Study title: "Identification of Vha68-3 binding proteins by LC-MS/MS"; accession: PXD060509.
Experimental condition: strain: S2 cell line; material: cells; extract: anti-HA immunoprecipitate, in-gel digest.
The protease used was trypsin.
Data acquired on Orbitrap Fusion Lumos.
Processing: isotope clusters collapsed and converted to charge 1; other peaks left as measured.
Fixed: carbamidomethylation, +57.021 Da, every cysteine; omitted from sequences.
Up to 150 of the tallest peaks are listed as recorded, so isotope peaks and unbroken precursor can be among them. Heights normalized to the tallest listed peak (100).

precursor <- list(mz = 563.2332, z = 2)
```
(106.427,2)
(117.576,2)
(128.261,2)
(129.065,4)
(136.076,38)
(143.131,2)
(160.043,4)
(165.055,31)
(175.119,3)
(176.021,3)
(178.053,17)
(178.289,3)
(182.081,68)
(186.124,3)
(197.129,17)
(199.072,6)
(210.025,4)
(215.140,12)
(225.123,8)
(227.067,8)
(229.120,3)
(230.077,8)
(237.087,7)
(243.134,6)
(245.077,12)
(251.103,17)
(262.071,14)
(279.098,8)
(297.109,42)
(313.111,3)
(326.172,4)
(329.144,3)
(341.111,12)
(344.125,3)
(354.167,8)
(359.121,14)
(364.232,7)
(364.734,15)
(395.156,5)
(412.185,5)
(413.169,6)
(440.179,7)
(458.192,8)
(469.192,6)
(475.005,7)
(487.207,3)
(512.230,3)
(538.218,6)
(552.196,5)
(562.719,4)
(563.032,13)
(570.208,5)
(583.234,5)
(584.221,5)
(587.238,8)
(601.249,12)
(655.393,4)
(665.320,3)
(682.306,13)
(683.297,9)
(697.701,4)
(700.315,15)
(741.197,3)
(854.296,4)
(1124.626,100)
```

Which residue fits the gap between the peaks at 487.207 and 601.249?
The residue mass of asparagine (N) is 114.043, which matches the gap of 114.042.

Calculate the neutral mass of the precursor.
Take the m/z, subtract 1.00728, multiply what remains by 2, and you get 1124.452 Da.

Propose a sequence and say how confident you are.
EIEDNVEDY (0.99)

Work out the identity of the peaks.
182.081 → y1
297.109 → y2
243.134 → b2
487.207 → b4
601.249 → b5
700.315 → b6
279.098 → y2-H2O
225.123 → b2-H2O
354.167 → b3-H2O
469.192 → b4-H2O
583.234 → b5-H2O
584.221 → b5-NH3
682.306 → b6-H2O
683.297 → b6-NH3
215.140 → a2
329.144 → internal DNV
341.111 → internal EDN-H2O
359.121 → internal EDN
458.192 → internal EDNV
136.076 → Y immonium

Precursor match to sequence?
Using the theoretical m/z of 563.2328, one obtains an error of +0.8 ppm.

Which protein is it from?
H(+)-transporting two-sector ATPase (Vha68-3, Q9VK47), residues 735 to 743.

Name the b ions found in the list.
b2, b4, b5 and b6.